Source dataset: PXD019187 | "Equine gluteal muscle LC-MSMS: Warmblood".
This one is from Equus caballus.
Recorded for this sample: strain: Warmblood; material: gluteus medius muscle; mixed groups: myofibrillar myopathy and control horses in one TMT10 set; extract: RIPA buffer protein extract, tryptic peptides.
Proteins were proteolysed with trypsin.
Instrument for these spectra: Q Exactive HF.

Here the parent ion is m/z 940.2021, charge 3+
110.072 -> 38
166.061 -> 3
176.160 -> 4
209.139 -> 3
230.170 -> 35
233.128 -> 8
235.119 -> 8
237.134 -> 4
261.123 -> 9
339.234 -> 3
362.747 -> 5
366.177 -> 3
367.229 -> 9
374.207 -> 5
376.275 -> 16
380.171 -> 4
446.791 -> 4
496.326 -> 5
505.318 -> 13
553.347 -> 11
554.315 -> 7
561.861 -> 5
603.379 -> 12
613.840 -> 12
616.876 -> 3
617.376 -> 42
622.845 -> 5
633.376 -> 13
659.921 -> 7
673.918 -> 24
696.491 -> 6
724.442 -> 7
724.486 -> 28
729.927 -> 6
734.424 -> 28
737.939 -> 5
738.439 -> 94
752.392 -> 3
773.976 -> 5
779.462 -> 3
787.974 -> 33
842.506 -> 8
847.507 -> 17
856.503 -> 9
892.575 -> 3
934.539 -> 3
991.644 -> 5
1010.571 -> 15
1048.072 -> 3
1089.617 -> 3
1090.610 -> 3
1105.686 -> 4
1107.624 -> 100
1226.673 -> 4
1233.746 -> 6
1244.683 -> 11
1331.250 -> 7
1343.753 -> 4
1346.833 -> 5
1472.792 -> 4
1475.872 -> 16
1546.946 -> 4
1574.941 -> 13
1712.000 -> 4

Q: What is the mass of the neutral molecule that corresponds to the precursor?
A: Applying (m/z − 1.00728) × 3 yields 2817.584 Da.

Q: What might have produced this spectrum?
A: [TMT6plex]-HK[TMT6plex]PAVNQIEVHPYLTQEK[TMT6plex], probability 0.99

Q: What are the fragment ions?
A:
m/z 1107.624: y7
m/z 738.439: b9²⁺
m/z 617.376: b7²⁺
m/z 110.072: immonium H
m/z 230.170: cleaved tag
m/z 787.974: b10²⁺
m/z 724.486: b2
m/z 734.424: y4
m/z 673.918: b8²⁺
m/z 847.507: y5
m/z 376.275: y1
m/z 1475.872: b9
m/z 1010.571: y6
m/z 633.376: y3
m/z 505.318: y2
m/z 1574.941: b10
m/z 613.840: y8-H2O²⁺
m/z 1244.683: y8
m/z 553.347: b6²⁺
m/z 367.229: b1
m/z 856.503: b11²⁺
m/z 261.123: int. PY
m/z 233.128: int. PY-CO
m/z 235.119: int. HP
m/z 554.315: y7²⁺
m/z 696.491: a2
m/z 729.927: b9-NH3²⁺
m/z 1233.746: b7
m/z 622.845: y8²⁺
m/z 496.326: b5²⁺
m/z 991.644: b5
m/z 1346.833: b8
m/z 362.747: b2²⁺
m/z 374.207: int. PYL
m/z 1546.946: a10
m/z 1226.673: y8-H2O
m/z 1472.792: y10
m/z 1105.686: b6
m/z 237.134: int. VH
m/z 446.791: b4²⁺
m/z 1343.753: y9
m/z 1712.000: b11
m/z 892.575: b4
m/z 934.539: p-NH3³⁺
m/z 1090.610: y7-H2O M+1
m/z 209.139: int. VH-CO
m/z 366.177: int. EVH
m/z 1089.617: y7-H2O
m/z 339.234: a1
m/z 1048.072: y16²⁺
m/z 779.462: b10-NH3²⁺

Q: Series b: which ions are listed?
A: b1, b2, b4, b5, b6, b7, b8, b9, b10 and b11.

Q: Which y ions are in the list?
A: y1, y2, y3, y4, y5, y6, y7, y8, y9, y10 and y16.

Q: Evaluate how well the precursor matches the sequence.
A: Referenced to the computed m/z of 940.2109, the error is -9.4 ppm.

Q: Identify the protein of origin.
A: Aldo-keto reductase family 1 member B1 (AKR1B1, A0A3Q2HCD2), residues 211 to 228; it is shared, with other genes numbering 1.